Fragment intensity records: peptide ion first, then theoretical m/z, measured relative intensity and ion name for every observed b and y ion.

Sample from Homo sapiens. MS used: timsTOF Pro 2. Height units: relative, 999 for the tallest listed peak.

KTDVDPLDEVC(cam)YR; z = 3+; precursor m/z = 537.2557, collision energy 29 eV
[726.32, 999] [y5]
[841.35, 856] [y6]
[559.27, 645] [b5]
[328.67, 511] [b6++]
[526.25, 469] [y8++]
[444.25, 466] [b4]
[498.21, 434] [y3]
[1013.48, 428] [b9]
[656.33, 409] [b6]
[299.14, 319] [y4++]
[597.28, 310] [y4]
[769.41, 274] [b7]
[884.44, 255] [b8]

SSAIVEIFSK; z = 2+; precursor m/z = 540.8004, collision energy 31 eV
[835.49, 999] [y7]
[722.41, 977] [y6]
[906.53, 759] [y8]
[381.21, 752] [y3]
[494.30, 579] [y4]
[246.11, 516] [b3]
[623.34, 468] [y5]
[934.49, 380] [b9]
[359.19, 335] [b4]
[458.26, 317] [b5]

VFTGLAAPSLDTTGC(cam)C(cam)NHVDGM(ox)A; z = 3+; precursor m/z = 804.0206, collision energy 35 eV
[518.30, 999] [b5]
[911.36, 987] [y17++]
[875.85, 976] [y16++]
[827.32, 970] [y15++]
[405.21, 777] [b4]
[508.21, 748] [y5]
[919.34, 742] [y8]
[1072.57, 701] [b11]
[589.33, 625] [b6]
[645.27, 532] [y6]
[660.37, 526] [b7]
[1079.37, 520] [y9]
[540.19, 491] [y9++]
[1087.49, 461] [b21++]
[1136.39, 269] [y10]

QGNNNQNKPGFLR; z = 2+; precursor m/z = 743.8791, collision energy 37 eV
[288.20, 999] [y2]
[589.35, 858] [y5]
[717.44, 657] [y6]
[1073.59, 483] [y9]
[770.32, 463] [b7]
[959.54, 396] [y8]
[831.48, 362] [y7]
[898.41, 342] [b8]

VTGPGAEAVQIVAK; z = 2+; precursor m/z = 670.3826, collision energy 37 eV
[728.47, 999] [y7]
[657.43, 786] [y6]
[430.30, 538] [y4]
[1139.64, 489] [y12]
[483.26, 402] [b6]
[857.51, 381] [y8]
[317.22, 363] [y3]
[558.36, 363] [y5]
[928.55, 325] [y9]
[910.46, 286] [b10]
[683.34, 280] [b8]
[985.57, 255] [y10]
[1240.69, 230] [y13]
[1082.62, 98] [y11]

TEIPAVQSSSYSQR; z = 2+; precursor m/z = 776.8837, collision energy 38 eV
[344.18, 999] [b3]
[826.43, 900] [b8]
[1041.50, 758] [y9]
[942.43, 676] [y8]
[390.21, 633] [y3]
[441.23, 633] [b4]
[512.27, 530] [b5]
[553.27, 500] [y4]
[814.37, 500] [y7]
[611.34, 487] [b6]
[231.10, 461] [b2]
[1209.59, 461] [y11]
[739.40, 413] [b7]
[640.30, 396] [y5]
[727.34, 375] [y6]
[1112.53, 366] [y10]
[1163.56, 306] [b11]

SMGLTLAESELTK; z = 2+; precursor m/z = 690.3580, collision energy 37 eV
[276.10, 999] [b3]
[991.53, 638] [y9]
[777.40, 531] [y7]
[490.23, 430] [b5]
[706.36, 376] [y6]
[577.32, 358] [y5]
[389.19, 328] [b4]
[1161.64, 242] [y11]
[1104.61, 236] [y10]
[1233.60, 155] [b12]
[674.35, 146] [b7]
[890.48, 137] [y8]

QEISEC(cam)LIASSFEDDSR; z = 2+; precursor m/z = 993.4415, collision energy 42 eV
[371.19, 999] [b3]
[621.25, 820] [y5]
[262.15, 682] [y2]
[747.30, 663] [b6]
[458.22, 625] [b4]
[860.38, 621] [b7]
[768.32, 602] [y6]
[492.20, 454] [y4]
[942.38, 450] [y8]
[1126.50, 408] [y10]
[1013.42, 359] [y9]
[855.35, 328] [y7]
[587.27, 305] [b5]
[1218.57, 191] [b11]
[258.11, 133] [b2]
[1044.50, 133] [b9]
[973.47, 118] [b8]

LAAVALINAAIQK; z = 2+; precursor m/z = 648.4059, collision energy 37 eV
[941.58, 999] [y9]
[426.27, 974] [b5]
[355.23, 959] [b4]
[870.54, 959] [y8]
[459.29, 944] [y4]
[256.17, 819] [b3]
[644.37, 753] [y6]
[539.36, 688] [b6]
[388.26, 683] [y3]
[530.33, 613] [y5]
[1040.65, 537] [y10]
[1111.68, 377] [y11]
[837.52, 336] [b9]
[757.46, 246] [y7]

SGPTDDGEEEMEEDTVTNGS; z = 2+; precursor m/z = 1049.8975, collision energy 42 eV
[1017.36, 999] [b10]
[1148.40, 884] [b11]
[888.32, 878] [b9]
[693.30, 862] [y7]
[378.16, 840] [y4]
[759.28, 818] [b8]
[573.22, 746] [b6]
[458.19, 620] [b5]
[822.35, 549] [y8]
[1406.49, 543] [b13]
[951.39, 521] [y9]
[578.28, 511] [y6]
[1521.52, 379] [b14]

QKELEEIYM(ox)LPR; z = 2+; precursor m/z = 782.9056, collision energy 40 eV
[532.29, 999] [y4]
[386.20, 965] [b3]
[695.35, 830] [y5]
[499.29, 813] [b4]
[808.44, 784] [y6]
[628.33, 745] [b5]
[937.48, 632] [y7]
[1179.61, 469] [y9]
[1293.64, 418] [b10]
[1066.52, 356] [y8]